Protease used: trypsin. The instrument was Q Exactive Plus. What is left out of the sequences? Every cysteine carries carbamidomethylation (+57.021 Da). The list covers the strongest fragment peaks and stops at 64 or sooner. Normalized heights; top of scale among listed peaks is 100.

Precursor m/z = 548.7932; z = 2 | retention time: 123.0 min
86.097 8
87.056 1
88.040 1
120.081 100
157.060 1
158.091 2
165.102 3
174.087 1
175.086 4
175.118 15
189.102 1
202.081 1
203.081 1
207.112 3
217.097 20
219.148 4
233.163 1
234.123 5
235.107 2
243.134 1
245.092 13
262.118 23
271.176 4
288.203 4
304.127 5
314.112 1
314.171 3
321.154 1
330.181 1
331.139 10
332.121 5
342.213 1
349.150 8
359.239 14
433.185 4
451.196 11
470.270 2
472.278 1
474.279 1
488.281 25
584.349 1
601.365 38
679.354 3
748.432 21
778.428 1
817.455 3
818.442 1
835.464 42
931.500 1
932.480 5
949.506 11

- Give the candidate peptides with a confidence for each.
  FNSFLEALR
Assignment confidence: 0.99

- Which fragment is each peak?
  m/z 120.081: F immonium
m/z 835.464: y7
m/z 601.365: y5
m/z 488.281: y4
m/z 262.118: b2
m/z 748.432: y6
m/z 217.097: int. SF-18
m/z 175.118: y1
m/z 359.239: y3
m/z 245.092: b2-17
m/z 949.506: y8
m/z 331.139: b3-18
m/z 349.150: b3
m/z 86.097: L/I immonium
m/z 332.121: b3-17
m/z 932.480: y8-17
m/z 234.123: a2
m/z 288.203: y2
m/z 271.176: y2-17
m/z 207.112: int. SF-28
m/z 817.455: y7-18
m/z 314.171: int. LEA
m/z 235.107: int. SF
m/z 158.091: y1-17
m/z 470.270: y4-18
m/z 202.081: int. NS
m/z 342.213: y3-17
m/z 818.442: y7-17
m/z 87.056: N immonium
m/z 931.500: y8-18
m/z 174.087: int. NS-28
m/z 321.154: a3
m/z 243.134: int. LE

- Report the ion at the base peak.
  At m/z 120.081: F immonium, corresponding to the immonium ion of phenylalanine.

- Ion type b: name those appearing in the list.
  b2 and b3.

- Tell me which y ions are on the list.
  y1, y2, y3, y4, y5, y6, y7 and y8.